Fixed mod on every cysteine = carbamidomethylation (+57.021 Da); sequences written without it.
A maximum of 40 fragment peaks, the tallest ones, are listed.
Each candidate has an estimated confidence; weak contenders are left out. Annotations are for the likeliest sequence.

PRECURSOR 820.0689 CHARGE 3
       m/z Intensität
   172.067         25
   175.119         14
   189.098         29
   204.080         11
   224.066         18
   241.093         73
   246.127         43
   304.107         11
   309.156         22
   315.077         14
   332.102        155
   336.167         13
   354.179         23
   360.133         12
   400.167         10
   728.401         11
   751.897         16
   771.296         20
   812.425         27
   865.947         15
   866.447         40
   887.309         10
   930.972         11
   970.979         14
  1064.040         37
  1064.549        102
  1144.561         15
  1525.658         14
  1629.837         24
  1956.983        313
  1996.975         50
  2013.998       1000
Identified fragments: y17 at 2014.00; y16 at 1956.98; b3 at 332.10; y17-NH3 at 1996.98; y18++ at 1064.04; y7 at 812.43; y13 at 1629.84; y14++ at 865.95; y1 at 175.12; b3-NH3 at 315.08; a3 at 304.11
What it could be:
- GNCIGPETQSFWLRPHAQGFR (0.90)
PTMs: only the fixed ones
Formula: C109H160N34O30S
Bonds covered: 7 of 20
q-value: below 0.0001
Protein match: beta-glucosidase (SMACR_02293, A0A8S8ZHS7)
Position in protein: 338-358
Observed mass: 2457.185 Da
Residues the ladder does not order: G1-C3, P6-E7, Q9-R14, P15-F20

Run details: The sample analysed here came from Sordaria macrospora. Digest: trypsin.